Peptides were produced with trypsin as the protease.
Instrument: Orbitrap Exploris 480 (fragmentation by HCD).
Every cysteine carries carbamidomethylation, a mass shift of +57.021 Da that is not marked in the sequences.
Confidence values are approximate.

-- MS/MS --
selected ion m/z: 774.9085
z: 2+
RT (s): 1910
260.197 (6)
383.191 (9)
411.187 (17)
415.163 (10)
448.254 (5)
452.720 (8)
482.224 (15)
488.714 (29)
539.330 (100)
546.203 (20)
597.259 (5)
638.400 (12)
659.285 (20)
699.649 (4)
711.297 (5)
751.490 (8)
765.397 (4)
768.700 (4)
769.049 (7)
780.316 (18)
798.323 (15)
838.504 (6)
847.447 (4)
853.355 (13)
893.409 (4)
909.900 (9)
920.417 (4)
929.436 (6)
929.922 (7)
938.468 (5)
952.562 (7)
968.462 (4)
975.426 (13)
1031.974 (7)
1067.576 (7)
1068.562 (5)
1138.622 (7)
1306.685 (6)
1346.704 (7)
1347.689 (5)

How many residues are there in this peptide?
Length: 15 residues.

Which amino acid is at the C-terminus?
Arginine, written R.

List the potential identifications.
(pyro)-QDALADNSLVPPVAR, probability 90%

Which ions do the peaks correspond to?
y5 (539.330); y6 (638.400); y7 (751.490); y8 (838.504); y9 (952.562); y10 (1067.576); y11 (1138.622); b4 (411.187); b5 (482.224); b6 (597.259); b7 (711.297); b8 (798.323); b8-H2O (780.316); b9-H2O (893.409); a4 (383.191)